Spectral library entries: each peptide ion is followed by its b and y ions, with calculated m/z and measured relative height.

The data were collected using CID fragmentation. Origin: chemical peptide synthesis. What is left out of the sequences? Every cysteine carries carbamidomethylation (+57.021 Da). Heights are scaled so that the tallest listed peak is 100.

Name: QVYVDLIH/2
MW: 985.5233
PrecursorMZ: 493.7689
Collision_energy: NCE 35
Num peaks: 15
156.077 35 y1
228.134 20 b2
249.140 1 y4²⁺
269.161 29 y2
298.674 1 y5²⁺
380.205 100 y6²⁺
382.245 39 y3
391.198 6 b3
429.740 3 y7²⁺
497.272 23 y4
596.340 72 y5
605.293 3 b5
759.404 71 y6
831.461 3 b7
858.472 2 y7

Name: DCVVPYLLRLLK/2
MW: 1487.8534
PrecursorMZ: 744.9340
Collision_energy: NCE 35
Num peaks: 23
260.197 2 y2
276.065 9 b2
373.281 1 y3
375.133 23 b3
474.202 11 b4
508.337 8 y8²⁺
529.382 4 y4
557.871 8 y9²⁺
558.797 2 b9²⁺
607.405 5 y10²⁺
615.339 2 b10²⁺
642.466 5 y5
687.421 33 y11²⁺
755.550 3 y6
847.402 1 b7
918.614 3 y7
960.486 1 b8
1015.666 100 y8
1114.735 11 y9
1116.587 2 b9
1213.803 3 y10
1229.671 3 b10
1342.755 6 b11

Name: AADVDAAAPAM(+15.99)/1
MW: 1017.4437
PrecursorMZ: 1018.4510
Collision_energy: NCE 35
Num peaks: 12
334.143 19 y3
405.180 12 y4
472.204 3 b5
476.217 4 y5
543.241 4 b6
547.254 2 y6
614.278 15 b7
662.281 1 y7
685.315 100 b8
782.368 3 b9
853.405 14 b10
876.377 1 y9

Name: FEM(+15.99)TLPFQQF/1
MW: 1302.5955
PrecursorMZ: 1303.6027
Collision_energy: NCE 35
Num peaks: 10
422.203 2 y3
638.285 5 b5
666.325 100 y5
735.338 1 b6
779.409 5 y6
880.456 3 y7
882.407 2 b7
1010.465 7 b8
1027.492 2 y8
1138.524 5 b9

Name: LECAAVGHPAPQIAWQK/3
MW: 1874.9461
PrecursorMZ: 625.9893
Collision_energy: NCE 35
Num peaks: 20
243.134 8 b2
403.165 6 b3
435.745 4 y7²⁺
474.202 2 b4
503.742 3 b10²⁺
519.790 6 y9²⁺
532.288 2 y4
545.239 13 b5
588.320 2 y10²⁺
616.830 18 y11²⁺
644.307 3 b6
645.372 2 y5
666.365 12 y12²⁺
701.883 13 y13²⁺
737.402 27 y14²⁺
817.417 100 y15²⁺
838.388 3 b8
870.483 5 y7
881.938 8 y16²⁺
1038.573 5 y9

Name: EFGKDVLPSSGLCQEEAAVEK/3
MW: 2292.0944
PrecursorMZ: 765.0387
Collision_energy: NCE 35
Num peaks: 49
259.153 1 y5²⁺
276.155 5 y2
277.118 3 b2
289.134 1 b5²⁺
338.669 2 b6²⁺
375.224 11 y3
395.211 1 b7²⁺
443.737 8 b8²⁺
446.261 8 y4
452.225 4 y8²⁺
462.235 4 b4
487.253 8 b9²⁺
517.298 11 y5
532.240 10 y9²⁺
559.280 11 b11²⁺
577.262 6 b5
588.782 9 y10²⁺
615.822 20 b12²⁺
617.293 6 y11²⁺
646.341 9 y6
660.809 7 y12²⁺
676.330 18 b6
695.837 6 b13²⁺
704.325 6 y13²⁺
752.851 100 y14²⁺
775.383 11 y7
789.414 34 b7
809.393 15 y15²⁺
824.388 9 b15²⁺
858.927 6 y16²⁺
886.467 5 b8
888.909 6 b16²⁺
903.442 18 y8
916.441 9 y17²⁺
924.428 9 b17²⁺
959.946 12 b18²⁺
973.499 11 b9
980.488 9 y18²⁺
1008.999 20 y19²⁺
1009.480 14 b19²⁺
1060.531 8 b10
1063.472 18 y9
1074.002 4 b20²⁺
1082.533 3 y20²⁺
1117.552 6 b11
1176.557 1 y10
1230.636 12 b12
1233.578 5 y11
1320.610 1 y12

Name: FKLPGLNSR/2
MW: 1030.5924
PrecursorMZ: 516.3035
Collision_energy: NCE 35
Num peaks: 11
276.171 37 b2
322.180 2 y6²⁺
376.194 1 y3
378.722 6 y7²⁺
389.255 39 b3
442.769 3 y8²⁺
486.307 1 b4
489.278 5 y4
546.299 2 y5
643.352 100 y6
756.436 42 y7

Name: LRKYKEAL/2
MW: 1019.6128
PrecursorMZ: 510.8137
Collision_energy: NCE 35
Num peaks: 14
203.139 6 y2
270.192 5 b2
332.182 2 y3
345.227 17 b5²⁺
398.287 6 b3
409.748 35 b6²⁺
445.266 100 b7²⁺
454.272 66 y7²⁺
460.277 6 y4
561.351 7 b4
623.340 2 y5
689.446 31 b5
751.435 7 y6
818.488 13 b6

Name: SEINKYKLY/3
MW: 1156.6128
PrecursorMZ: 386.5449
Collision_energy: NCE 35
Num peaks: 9
182.081 3 y1
217.082 14 b2
293.665 2 y4²⁺
368.187 2 b6²⁺
414.734 4 y6²⁺
471.276 100 y7²⁺
488.777 4 b8²⁺
535.798 5 y8²⁺
586.324 2 y4